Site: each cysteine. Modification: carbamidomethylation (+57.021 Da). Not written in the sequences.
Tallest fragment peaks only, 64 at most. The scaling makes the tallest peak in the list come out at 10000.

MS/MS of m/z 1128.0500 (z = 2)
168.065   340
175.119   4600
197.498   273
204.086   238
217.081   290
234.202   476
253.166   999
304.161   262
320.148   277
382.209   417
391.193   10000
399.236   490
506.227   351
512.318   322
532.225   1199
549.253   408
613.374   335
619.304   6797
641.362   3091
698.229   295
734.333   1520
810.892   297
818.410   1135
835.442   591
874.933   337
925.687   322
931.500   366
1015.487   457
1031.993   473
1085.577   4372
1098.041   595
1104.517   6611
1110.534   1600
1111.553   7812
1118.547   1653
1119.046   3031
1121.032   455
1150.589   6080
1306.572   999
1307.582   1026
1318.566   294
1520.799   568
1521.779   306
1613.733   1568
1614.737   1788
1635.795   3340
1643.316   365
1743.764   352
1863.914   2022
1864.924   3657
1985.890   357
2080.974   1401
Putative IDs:
1. IRELEGHISDLQEDLDSER via the M+1 peak, good
Elemental formula: C93H152N28O37 | Protein match: Myosin-11 (MYH11, P35749) | Residues: 1113-1131 | Measured neutral mass: 2254.085 Da (M+1 peak)
Marked peaks: 391.193 [y3]; 619.304 [y5]; 1104.517 [y9]; 1150.589 [b10]; 175.119 [y1]; 1864.924 [b16 13C]; 1635.795 [b14]; 641.362 [b5]; 1119.046 [precursor-NH3++]; 1863.914 [b16]; 1614.737 [y14 13C]; 1118.547 [precursor-H2O++]; 1613.733 [y14]; 734.333 [y6]; 818.410 [b14++]; 1307.582 [y11 13C]; 253.166 [b2-NH3]; 1306.572 [y11]; 835.442 [b7]; 399.236 [b3]; 1031.993 [b18-NH3++]; 382.209 [b3-NH3]; 931.500 [b8-NH3]; 506.227 [y4]; 874.933 [b15++]; 512.318 [b4]; 217.081 [int. SE]; 304.161 [y2]

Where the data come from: Sample from Homo sapiens. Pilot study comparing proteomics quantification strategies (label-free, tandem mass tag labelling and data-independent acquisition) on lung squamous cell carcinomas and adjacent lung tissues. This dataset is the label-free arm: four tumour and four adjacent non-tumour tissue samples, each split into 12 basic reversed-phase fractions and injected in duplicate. Recorded for this sample: material: lung tissue; clinical group: adjacent non-tumor lung; method: label-free LC-MS/MS, Q Exactive, basic reversed-phase fractionation; fraction: bRPLC fraction 08. The proteins were cleaved with trypsin. The technique used to fragment the peptides was HCD.